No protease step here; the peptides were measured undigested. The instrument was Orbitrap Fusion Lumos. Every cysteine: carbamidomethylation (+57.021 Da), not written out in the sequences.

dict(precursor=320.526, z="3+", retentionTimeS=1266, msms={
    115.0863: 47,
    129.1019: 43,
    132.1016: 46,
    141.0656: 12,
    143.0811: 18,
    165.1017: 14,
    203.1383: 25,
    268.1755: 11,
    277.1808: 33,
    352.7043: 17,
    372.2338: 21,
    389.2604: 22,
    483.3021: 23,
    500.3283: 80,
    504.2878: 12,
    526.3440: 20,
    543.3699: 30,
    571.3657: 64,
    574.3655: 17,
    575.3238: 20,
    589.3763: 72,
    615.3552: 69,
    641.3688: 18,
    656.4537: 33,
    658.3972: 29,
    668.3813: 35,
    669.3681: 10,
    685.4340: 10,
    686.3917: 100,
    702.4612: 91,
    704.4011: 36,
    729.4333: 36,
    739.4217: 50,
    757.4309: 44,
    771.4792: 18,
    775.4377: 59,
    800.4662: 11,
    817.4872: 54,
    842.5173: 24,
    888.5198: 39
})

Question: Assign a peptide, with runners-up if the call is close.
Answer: {"AADKRSKAL": 0.99}

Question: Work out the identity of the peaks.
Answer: 115.0863 = a2 | 132.1016 = y1 | 143.0811 = b2 | 203.1383 = y2 | 372.2338 = KRS internal | 500.3283 = KRSK internal | 574.3655 = y5 | 685.4340 = y6-NH3 | 702.4612 = y6 | 729.4333 = a7 | 739.4217 = b7-H2O | 757.4309 = b7 | 800.4662 = y7-NH3 | 817.4872 = y7 | 888.5198 = y8

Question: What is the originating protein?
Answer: ATP synthase F(0) complex subunit j, mitochondrial (ATP5MJ, P56378, Homo sapiens), residues 40 to 48.

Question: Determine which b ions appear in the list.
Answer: b2 and b7.

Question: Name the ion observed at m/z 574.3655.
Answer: m/z 574.3655 is assigned as y5, that is, the last 5 residues (RSKAL), charge 1+.

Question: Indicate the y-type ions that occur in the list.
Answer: y1, y2, y5, y6, y7 and y8.